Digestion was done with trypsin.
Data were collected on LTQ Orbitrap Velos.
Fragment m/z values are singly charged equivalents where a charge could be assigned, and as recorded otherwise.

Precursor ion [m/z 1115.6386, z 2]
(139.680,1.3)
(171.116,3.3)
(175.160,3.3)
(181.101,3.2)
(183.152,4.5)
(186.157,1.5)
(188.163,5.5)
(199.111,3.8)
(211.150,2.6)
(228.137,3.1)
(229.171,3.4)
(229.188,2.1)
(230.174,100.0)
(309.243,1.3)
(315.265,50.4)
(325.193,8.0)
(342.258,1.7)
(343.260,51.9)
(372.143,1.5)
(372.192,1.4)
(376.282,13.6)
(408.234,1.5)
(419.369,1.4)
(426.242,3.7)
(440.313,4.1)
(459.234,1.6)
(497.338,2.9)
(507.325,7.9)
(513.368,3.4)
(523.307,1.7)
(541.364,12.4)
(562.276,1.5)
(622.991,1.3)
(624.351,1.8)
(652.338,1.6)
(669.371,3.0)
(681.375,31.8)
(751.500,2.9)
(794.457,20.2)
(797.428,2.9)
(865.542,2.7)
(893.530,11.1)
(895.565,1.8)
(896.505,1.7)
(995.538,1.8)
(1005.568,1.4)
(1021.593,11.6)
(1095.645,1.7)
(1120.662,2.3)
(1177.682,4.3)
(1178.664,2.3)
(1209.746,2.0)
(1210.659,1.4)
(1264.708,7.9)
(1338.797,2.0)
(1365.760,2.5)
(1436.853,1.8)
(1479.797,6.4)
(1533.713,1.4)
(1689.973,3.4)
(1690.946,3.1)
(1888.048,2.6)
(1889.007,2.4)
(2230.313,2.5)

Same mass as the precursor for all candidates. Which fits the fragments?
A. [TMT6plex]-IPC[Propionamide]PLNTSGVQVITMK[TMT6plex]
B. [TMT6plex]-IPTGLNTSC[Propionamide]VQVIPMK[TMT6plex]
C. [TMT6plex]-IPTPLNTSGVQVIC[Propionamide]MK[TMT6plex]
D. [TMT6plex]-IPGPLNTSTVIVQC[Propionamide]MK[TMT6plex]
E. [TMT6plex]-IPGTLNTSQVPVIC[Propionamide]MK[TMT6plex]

Option C: [TMT6plex]-IPTPLNTSGVQVIC[Propionamide]MK[TMT6plex].

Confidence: 99%
Labelled peaks:
int(PT-CO)	171.116
int(PT-H2O)	181.101
int(PL-CO)	183.152
int(PT)	199.111
int(PL)	211.150
int(LN)	228.137
tag ion	230.174
a1+	315.265
int(PLN)	325.193
b1+	343.260
int(SGVQ)	372.192
y1+	376.282
int(TPLN)	426.242
b2+	440.313
y2+	507.325
a3+	513.368
b3+	541.364
y9-NH3++	624.351
y3+	681.375
b5+	751.500
y4+	794.457
b6+	865.542
y5+	893.530
y6+	1021.593
y7+	1120.662
y8+	1177.682
y9+	1264.708
y10+	1365.760
b12+	1436.853
y11+	1479.797
y13+	1689.973
y15+	1888.048
precursor+	2230.313